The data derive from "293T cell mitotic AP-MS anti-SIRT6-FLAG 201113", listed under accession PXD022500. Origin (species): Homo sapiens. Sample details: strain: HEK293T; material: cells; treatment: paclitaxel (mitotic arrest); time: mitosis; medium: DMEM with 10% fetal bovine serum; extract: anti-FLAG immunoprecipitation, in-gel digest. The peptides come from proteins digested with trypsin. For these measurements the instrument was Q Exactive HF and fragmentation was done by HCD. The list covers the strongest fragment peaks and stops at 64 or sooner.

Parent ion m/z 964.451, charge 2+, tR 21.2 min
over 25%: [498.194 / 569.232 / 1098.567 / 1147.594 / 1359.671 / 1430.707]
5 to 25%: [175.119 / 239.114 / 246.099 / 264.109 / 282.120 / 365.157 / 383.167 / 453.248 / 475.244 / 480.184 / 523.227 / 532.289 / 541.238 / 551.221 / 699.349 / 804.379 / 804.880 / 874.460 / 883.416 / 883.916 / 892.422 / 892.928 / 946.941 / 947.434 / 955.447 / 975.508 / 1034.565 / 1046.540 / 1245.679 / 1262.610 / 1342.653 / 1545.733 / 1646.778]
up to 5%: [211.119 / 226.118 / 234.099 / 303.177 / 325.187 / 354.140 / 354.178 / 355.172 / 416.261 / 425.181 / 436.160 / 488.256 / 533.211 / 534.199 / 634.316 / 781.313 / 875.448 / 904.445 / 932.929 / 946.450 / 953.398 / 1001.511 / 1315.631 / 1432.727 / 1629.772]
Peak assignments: 175.119 (y1) | 211.119 (int. HT-CO) | 239.114 (int. HT) | 264.109 (b3-H2O) | 282.120 (b3) | 303.177 (y2) | 354.140 (int. HTD) | 355.172 (a4) | 365.157 (b4-H2O) | 383.167 (b4) | 416.261 (y3) | 425.181 (int. HTDA) | 480.184 (b5-H2O) | 498.194 (b5) | 541.238 (a6) | 551.221 (b6-H2O) | 569.232 (b6) | 781.313 (b8) | 874.460 (y7) | 883.416 (y16-H2O++) | 883.916 (y16-NH3++) | 892.422 (y16++) | 892.928 (y16++ isotope) | 953.398 (b10) | 955.447 (precursor-H2O++) | 975.508 (y8) | 1046.540 (y9) | 1147.594 (y10) | 1262.610 (y11) | 1342.653 (y12-NH3) | 1359.671 (y12) | 1430.707 (y13) | 1545.733 (y14) | 1629.772 (y15-NH3) | 1646.778 (y15)
Peptide: GSHTDAPDTATGNC(+71.04)LLQR - 0.70